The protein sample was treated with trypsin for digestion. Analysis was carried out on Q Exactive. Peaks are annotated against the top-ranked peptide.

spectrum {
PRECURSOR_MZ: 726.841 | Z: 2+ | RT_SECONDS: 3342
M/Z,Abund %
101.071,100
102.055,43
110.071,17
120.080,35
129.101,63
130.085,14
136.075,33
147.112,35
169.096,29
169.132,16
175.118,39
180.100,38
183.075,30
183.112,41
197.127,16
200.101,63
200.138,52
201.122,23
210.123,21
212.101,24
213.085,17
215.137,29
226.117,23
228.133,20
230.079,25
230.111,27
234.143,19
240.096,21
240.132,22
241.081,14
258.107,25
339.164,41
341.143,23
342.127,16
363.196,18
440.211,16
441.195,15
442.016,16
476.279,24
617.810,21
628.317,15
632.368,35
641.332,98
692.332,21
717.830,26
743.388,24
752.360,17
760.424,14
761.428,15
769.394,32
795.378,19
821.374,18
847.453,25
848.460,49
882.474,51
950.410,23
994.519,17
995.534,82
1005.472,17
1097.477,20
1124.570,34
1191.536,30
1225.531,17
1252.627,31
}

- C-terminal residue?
  It is lysine (K).

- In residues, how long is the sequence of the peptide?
  Number of residues: 12.

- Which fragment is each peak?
  147.112 is y1, 234.143 is y2, 692.332 is y6, 821.374 is y7, 950.410 is y8, 1097.477 is y9, 1225.531 is y10, 228.133 is b2, 129.101 is y1-H2O, 130.085 is y1-NH3, 210.123 is b2-H2O, 339.164 is b3-NH3, 101.071 is a1, 200.138 is a2, 717.830 is precursor-H2O²⁺, 102.055 is imm E, 120.080 is imm F

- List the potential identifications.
    QVQFEEAC[+57.0215]NLSK: 99%
Further peaks fit a co-eluting peptide: AQQEFSQGVLTSR/2 at m/z 725.87, with 175.118 is y1, 200.101 is b2, 363.196 is y3, 476.279 is y4, 632.368 is y6, 760.424 is y7, 847.453 is y8, 994.519 is y9